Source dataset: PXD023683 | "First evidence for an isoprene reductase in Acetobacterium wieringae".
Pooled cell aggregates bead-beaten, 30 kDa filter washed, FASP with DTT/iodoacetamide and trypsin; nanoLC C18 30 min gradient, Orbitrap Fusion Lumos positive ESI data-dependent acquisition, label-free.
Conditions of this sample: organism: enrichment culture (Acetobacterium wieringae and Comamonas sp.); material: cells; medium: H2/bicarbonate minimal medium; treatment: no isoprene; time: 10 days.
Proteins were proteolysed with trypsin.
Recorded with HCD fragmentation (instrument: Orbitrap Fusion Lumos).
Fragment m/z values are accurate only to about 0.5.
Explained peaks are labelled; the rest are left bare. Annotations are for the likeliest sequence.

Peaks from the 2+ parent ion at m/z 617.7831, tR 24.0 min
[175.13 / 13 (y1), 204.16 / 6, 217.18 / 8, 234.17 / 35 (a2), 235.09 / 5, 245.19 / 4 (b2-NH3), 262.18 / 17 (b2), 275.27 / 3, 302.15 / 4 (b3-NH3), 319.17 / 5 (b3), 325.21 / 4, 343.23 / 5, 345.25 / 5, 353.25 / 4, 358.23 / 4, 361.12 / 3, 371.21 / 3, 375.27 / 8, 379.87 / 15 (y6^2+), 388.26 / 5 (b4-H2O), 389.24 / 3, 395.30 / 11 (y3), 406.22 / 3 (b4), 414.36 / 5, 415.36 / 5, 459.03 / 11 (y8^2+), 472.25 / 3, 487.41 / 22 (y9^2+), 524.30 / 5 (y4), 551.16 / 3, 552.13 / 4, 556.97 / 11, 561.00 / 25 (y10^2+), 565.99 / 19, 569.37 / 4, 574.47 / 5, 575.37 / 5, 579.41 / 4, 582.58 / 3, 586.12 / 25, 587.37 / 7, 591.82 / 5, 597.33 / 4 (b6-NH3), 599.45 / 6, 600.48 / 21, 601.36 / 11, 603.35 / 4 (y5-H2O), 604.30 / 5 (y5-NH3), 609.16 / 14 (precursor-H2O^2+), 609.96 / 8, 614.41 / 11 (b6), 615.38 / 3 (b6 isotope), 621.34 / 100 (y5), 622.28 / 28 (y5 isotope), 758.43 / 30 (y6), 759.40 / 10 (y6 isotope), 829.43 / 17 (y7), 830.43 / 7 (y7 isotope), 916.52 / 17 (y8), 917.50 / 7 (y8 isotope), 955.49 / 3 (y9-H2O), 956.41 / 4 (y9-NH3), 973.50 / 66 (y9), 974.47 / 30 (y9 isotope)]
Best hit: NFGSAHPEGYR
P(correct): 99%
PTMs: none
Elemental formula: C54H75N17O17
Matched intensity: 72%
Cleavages seen: 9 of 10
Observed mass: 1233.552 Da